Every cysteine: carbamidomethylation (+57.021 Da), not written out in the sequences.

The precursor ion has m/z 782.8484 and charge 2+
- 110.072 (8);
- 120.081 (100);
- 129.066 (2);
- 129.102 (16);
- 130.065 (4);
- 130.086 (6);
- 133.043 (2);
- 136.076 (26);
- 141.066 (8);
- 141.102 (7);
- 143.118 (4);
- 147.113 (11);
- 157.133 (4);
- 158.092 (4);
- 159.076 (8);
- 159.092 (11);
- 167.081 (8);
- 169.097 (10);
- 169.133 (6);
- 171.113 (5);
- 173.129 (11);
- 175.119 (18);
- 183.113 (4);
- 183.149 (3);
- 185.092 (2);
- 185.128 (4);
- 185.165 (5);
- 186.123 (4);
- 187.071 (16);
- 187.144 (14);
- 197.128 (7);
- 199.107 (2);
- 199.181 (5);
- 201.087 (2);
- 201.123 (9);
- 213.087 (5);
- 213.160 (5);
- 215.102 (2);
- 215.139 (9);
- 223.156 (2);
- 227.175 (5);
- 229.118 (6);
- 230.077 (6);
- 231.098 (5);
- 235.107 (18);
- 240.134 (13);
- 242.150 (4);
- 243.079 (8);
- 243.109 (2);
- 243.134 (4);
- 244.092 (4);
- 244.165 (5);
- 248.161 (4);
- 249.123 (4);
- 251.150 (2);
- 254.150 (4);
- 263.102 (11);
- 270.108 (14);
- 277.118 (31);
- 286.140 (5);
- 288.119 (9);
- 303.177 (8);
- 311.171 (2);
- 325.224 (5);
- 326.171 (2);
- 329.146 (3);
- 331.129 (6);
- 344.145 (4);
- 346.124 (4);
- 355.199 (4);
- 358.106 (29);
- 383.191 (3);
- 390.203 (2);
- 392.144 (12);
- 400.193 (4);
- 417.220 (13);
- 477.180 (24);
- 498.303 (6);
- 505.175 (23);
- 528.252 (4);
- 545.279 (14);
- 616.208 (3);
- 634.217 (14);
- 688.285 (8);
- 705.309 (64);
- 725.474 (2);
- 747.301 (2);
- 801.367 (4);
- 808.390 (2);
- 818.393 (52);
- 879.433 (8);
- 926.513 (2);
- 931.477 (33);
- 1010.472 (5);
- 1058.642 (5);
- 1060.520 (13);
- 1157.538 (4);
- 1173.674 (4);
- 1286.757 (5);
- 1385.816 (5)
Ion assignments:
- 120.081: imm. F
- 129.066: int. GA
- 133.043: imm. C(cam)
- 158.092: y1-NH3+
- 175.119: y1+
- 199.181: int. LL-CO
- 215.139: int. EL-CO
- 227.175: int. LL
- 235.107: int. DF-CO
- 243.079: b2+
- 243.109: int. QN
- 243.134: int. EL
- 249.123: int. FE-CO
- 263.102: int. DF
- 277.118: int. FE
- 303.177: y3+
- 358.106: b3+
- 390.203: int. FEL
- 392.144: int. DFE
- 400.193: y4-NH3+
- 417.220: y4+
- 477.180: a4+
- 505.175: b4+
- 528.252: y5-NH3+
- 545.279: y5+
- 616.208: b5-H2O+
- 634.217: b5+
- 688.285: y6-NH3+
- 705.309: y6+
- 747.301: b6+
- 801.367: y7-NH3+
- 818.393: y7+
- 931.477: y8+
- 1060.520: y9+
Matches:
1. [Gln->pyro-Glu]-QMDFELLCQNGAR [99%]
PTMs: cyclisation to pyroglutamate on the N-terminus; Theoretical neutral mass: 1563.6810 Da; Explained intensity: 58%; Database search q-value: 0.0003

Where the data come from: Protein cleavage by trypsin. Spectra were acquired by HCD fragmentation; the instrument was Q Exactive.